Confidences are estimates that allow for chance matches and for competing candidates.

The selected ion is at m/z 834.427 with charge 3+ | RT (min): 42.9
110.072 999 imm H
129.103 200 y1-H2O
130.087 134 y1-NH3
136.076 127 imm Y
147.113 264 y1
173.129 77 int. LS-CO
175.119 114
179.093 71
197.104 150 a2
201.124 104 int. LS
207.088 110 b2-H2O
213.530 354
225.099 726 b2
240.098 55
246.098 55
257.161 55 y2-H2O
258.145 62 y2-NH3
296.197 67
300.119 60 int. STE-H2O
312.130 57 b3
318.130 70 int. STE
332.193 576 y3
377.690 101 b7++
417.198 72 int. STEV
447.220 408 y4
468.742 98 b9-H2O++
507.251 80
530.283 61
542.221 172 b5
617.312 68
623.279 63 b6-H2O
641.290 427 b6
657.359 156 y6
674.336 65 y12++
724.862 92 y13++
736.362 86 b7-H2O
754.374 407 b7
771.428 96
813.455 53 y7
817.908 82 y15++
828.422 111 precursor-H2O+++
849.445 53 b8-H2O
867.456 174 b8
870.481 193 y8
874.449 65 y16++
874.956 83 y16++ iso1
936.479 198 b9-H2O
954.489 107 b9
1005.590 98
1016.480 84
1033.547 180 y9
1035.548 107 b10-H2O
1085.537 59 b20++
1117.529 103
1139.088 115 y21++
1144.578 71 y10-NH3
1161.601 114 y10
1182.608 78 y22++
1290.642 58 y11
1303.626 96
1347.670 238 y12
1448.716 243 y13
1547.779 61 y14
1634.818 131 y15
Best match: HSSTEVLLSVTGEQYGRPIS[+27.9949]GQK
Certainty: fairly high, 90%
Formula: C107H173N31O38; Monoisotopic mass: 2500.2558 Da; Share of listed intensity explained: 86%; Bond coverage: 19 of 22; Protein match: Stromal cell-derived factor 2 (SDF2, Q99470); Position in protein: 152-174; Organism: Homo sapiens; Observed mass: 2500.259 Da

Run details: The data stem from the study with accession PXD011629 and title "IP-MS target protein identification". Recorded for this sample: material: SDS-PAGE gel band of immunoprecipitate; treatment: immunoprecipitation with monoclonal antibody; extract: antibody pull-down, in-gel digest. Proteins were proteolysed with trypsin. MS/MS fragmentation: HCD.